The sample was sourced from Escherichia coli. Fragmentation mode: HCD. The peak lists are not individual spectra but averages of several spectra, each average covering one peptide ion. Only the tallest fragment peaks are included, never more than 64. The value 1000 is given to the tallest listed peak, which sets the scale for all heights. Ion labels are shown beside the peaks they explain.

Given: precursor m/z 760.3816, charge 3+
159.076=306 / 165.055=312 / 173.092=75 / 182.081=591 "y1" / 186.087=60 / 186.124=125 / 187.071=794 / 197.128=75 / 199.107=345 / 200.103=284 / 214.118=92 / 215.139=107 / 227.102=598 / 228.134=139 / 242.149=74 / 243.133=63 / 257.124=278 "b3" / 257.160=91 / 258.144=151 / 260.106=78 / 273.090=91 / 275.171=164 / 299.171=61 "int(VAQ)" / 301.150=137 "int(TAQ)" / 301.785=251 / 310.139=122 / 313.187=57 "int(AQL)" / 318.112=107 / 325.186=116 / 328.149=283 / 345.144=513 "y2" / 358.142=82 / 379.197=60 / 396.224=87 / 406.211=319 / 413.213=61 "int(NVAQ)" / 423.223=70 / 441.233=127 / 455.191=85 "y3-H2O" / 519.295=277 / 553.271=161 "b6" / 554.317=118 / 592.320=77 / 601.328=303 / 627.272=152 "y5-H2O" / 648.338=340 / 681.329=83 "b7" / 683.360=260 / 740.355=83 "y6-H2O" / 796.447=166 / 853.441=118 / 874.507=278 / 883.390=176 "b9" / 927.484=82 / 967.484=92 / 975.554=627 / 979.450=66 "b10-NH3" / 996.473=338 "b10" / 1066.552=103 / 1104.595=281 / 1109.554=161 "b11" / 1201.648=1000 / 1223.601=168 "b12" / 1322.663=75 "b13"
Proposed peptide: AGQPAQQSDLINVAQLTAQYY (confidence 99%)
Mods: none; Molecular formula: C100H155N27O34; Monoisotopic mass: 2278.1230 Da; Backbone bonds with an ion: 10 of 20; Stretches of unproven order: A1-Q3, P4-Q6, S8-D9, A14-Q19